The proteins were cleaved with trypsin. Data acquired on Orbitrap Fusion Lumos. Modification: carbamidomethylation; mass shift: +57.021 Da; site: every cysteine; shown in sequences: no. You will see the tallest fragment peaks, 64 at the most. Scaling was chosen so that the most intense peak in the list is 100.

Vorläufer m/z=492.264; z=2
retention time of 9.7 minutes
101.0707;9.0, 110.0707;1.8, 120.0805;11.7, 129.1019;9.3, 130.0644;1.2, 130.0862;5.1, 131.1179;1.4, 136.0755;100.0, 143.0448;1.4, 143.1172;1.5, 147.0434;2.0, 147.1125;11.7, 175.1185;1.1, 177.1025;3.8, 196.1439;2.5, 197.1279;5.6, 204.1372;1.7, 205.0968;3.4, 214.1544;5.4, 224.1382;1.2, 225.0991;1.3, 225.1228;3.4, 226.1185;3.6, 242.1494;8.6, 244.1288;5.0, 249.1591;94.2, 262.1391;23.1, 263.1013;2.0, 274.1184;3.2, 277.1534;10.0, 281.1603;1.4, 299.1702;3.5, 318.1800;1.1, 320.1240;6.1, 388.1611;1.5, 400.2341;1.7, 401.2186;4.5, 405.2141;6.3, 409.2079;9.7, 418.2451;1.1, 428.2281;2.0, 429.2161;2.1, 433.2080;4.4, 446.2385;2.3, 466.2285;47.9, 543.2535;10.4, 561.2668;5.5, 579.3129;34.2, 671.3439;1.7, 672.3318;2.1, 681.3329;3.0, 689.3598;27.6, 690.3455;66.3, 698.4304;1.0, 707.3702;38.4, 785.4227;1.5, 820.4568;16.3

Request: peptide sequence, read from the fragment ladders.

Precursor m/z 492.264, charge 2+, neutral mass 982.513 Da.

y ladder, read from the C-terminal end, beginning with water plus a proton (19.018):
y1 147.1125: +128.0947 = K
y2 262.1391: +115.0266 = D
y3 409.2079: +147.0688 = F
y4 466.2285: +57.0206 = G
y5 579.3129: +113.0844 = L/I
y6 707.3702: +128.0573 = Q
y7 820.4568: +113.0866 = L/I
Final y -> MH+: 163.06 = Y

b series, N-terminal end first, starting from the mass of a proton (1.007):
b2 277.1534: +276.1461 = a mass that would fit L/I + Y
b3 405.2141: +128.0607 = Q

For the matched peptide, YIQIGFDK, the calculated mass is 982.512 Da. The mass differences alone cannot distinguish L from I.

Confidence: 99%
Ion assignments: {"136.0755": "imm Y", "249.1591": "a2+", "690.3455": "y6-NH3+", "466.2285": "y4+", "707.3702": "y6+", "579.3129": "y5+", "689.3598": "y6-H2O+", "262.1391": "y2+", "820.4568": "y7+", "147.1125": "y1+", "120.0805": "imm F", "277.1534": "b2+", "409.2079": "y3+", "129.1019": "y1-H2O+", "101.0707": "imm Q", "242.1494": "internal-IQ", "405.2141": "b3+", "320.1240": "internal-GFD", "214.1544": "internal-IQ-CO", "130.0862": "y1-NH3+", "244.1288": "y2-H2O+", "433.2080": "internal-IGFD", "177.1025": "internal-GF-CO", "299.1702": "internal-QIG", "205.0968": "internal-GF", "446.2385": "internal-QIGF", "263.1013": "internal-FD", "318.1800": "internal-IGF"}